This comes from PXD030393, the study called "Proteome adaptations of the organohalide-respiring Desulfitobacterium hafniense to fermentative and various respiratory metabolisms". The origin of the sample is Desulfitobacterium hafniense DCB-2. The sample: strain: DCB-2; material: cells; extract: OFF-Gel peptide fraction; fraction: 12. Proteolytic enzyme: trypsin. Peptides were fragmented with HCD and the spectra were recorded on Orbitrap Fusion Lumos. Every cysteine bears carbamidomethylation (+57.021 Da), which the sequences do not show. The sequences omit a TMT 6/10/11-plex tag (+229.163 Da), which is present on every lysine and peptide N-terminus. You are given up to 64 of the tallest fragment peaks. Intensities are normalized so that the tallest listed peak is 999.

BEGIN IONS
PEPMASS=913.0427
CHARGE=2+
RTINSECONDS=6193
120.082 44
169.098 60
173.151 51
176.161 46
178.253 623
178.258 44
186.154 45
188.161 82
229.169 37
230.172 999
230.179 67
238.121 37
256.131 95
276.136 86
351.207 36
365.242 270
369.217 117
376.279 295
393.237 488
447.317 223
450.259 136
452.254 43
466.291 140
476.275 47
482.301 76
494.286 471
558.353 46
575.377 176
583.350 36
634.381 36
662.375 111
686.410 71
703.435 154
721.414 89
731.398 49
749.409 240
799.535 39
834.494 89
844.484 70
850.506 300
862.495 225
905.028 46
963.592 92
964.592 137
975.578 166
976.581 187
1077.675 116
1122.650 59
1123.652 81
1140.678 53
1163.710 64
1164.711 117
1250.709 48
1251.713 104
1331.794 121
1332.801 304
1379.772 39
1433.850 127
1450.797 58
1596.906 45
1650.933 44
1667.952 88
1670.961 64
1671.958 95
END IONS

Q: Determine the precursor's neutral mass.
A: That works out to 1824.071 Da: (m/z − 1.00728) × 2.

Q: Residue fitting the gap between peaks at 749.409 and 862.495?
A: The step is 113.086; leucine or isoleucine (L/I) has residue mass 113.084 and matches it.

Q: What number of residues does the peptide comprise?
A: Number of residues: 12.

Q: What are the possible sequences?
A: YTPASLIFQQAK
Match probability: 99%

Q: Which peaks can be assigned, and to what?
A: {"120.082": "F immonium", "169.098": "internal PA", "230.172": "cleaved tag", "238.121": "internal PAS-H2O", "256.131": "internal PAS", "276.136": "internal FQ", "365.242": "a1", "369.217": "internal PASL", "376.279": "y1", "393.237": "b1", "447.317": "y2", "466.291": "a2", "476.275": "b2-H2O", "482.301": "y6(2+)", "494.286": "b2", "558.353": "y3-NH3", "575.377": "y3", "634.381": "a4", "662.375": "b4", "686.410": "y4-NH3", "703.435": "y4", "721.414": "a5", "731.398": "b5-H2O", "749.409": "b5", "834.494": "a6", "844.484": "b6-H2O", "850.506": "y5", "862.495": "b6", "963.592": "y6", "975.578": "b7", "976.581": "b7 M+1", "1122.650": "b8", "1123.652": "b8 M+1", "1163.710": "y8", "1250.709": "b9", "1331.794": "y10"}